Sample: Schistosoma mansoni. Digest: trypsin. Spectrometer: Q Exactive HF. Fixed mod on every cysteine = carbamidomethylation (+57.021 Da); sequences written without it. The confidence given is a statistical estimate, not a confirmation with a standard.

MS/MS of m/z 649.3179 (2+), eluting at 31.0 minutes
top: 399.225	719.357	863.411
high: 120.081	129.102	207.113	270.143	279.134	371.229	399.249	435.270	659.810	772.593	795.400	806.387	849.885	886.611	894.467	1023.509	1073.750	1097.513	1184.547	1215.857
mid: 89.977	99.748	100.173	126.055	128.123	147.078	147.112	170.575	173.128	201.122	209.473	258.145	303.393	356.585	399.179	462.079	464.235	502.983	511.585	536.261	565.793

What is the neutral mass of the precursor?
It is 1296.621 Da, since (m/z − 1.00728) × 2 gives that value.

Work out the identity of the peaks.
147.112 → y1
464.235 → y4
719.357 → y7
806.387 → y8
863.411 → y9
1097.513 → y11
1184.547 → y12
201.122 → b2
129.102 → y1-18
258.145 → y2-18
270.143 → b3-18
173.128 → a2
120.081 → immonium F

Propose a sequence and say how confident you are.
LSSFGSPGTTSEK (99%)

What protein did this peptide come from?
PDZ domain-containing protein (A0A5K4F1Q2), residues 1789 to 1801 (not unique: other genes encoding it, 3).

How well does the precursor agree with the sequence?
Expected m/z 649.3172; deviation +1.1 ppm.

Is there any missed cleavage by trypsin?
Zero missed sites.

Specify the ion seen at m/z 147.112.
m/z: 147.112 | Ion: y1 | Description: the last residue (K), charge 1+